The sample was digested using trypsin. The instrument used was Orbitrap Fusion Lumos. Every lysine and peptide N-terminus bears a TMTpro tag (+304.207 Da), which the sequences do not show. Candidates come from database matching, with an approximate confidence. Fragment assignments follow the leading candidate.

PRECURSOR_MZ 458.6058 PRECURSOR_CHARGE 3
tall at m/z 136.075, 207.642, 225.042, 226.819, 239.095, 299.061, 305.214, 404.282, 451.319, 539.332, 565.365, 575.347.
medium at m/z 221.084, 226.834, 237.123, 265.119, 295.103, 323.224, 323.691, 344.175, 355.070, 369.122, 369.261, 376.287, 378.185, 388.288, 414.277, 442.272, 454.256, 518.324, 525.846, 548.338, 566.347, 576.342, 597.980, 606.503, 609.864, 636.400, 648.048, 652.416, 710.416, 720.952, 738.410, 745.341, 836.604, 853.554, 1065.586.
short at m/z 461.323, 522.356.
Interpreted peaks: y1 (451.319), y2 (565.365), y3 (636.400), b1 (404.282), b2 (518.324), b3 (575.347), b4 (738.410), y2-NH3 (548.338), a1 (376.287), a4 (710.416), Imm-Y (136.075), whole tag (305.214)
Assignment: VNGYANK
Reliability: very strong, 99%
Also possible: none
PTMs: only the fixed ones | Molecular formula: C49[13C]14H102N12[15N]4O17 | Explained intensity: 44% | Bond coverage: 6 of 6 | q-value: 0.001